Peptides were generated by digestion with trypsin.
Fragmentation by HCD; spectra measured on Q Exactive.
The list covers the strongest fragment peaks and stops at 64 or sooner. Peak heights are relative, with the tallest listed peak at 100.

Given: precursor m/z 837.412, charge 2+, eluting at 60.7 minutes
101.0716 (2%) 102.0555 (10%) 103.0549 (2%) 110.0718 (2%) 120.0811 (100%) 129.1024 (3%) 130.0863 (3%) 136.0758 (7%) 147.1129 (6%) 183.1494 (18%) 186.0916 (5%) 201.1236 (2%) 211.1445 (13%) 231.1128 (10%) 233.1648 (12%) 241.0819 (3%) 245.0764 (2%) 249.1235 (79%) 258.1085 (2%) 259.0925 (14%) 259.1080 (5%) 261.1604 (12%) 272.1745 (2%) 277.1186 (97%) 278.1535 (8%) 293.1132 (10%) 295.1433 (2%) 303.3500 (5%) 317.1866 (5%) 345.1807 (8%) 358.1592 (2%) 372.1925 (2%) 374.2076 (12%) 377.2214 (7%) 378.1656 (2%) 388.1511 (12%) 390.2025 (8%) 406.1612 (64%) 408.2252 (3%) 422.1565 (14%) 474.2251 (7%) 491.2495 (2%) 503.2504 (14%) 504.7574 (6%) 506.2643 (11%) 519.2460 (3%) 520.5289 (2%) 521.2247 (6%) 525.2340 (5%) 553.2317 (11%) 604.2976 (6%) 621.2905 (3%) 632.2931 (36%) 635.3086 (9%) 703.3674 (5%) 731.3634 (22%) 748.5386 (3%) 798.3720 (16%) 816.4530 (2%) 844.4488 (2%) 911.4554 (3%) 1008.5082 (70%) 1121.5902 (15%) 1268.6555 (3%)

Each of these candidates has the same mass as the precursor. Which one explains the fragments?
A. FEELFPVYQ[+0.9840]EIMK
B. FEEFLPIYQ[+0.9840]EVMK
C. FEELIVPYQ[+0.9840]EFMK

B - FEEFLPIYQ[+0.9840]EVMK.

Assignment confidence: 99%
Fragment assignments:
120.08 immonium F
277.12 b(2)
249.12 a(2)
1008.51 y(8)
406.16 b(3)
632.29 int(PIYQ[+0.9840]E)
731.36 int(PIYQ[+0.9840]EV)
183.15 int(LP-CO)
798.37 y(6)
1121.59 y(9)
422.16 int(YQ[+0.9840]E)
259.09 int(EE)
503.25 int(PIYQ[+0.9840])
211.14 int(LP)
388.15 b(3)-H2O
261.16 int(FL)
374.21 int(PIY)
233.16 int(FL-CO)
506.26 y(4)
553.23 b(4)
102.06 immonium E
293.11 int(YQ[+0.9840])
635.31 y(5)
390.20 int(EFL)
278.15 y(2)
136.08 immonium Y
377.22 y(3)
521.22 int(YQ[+0.9840]EV)
147.11 y(1)
504.76 y(8)(2+)
525.23 a(4)
259.11 b(2)-H2O
129.10 y(1)-H2O
1268.66 y(10)
519.25 int(EEFL)
130.09 y(1)-NH3
911.46 y(7)
241.08 int(EE-H2O)
358.16 int(Q[+0.9840]EV)
378.17 a(3)
372.19 int(EFL-H2O)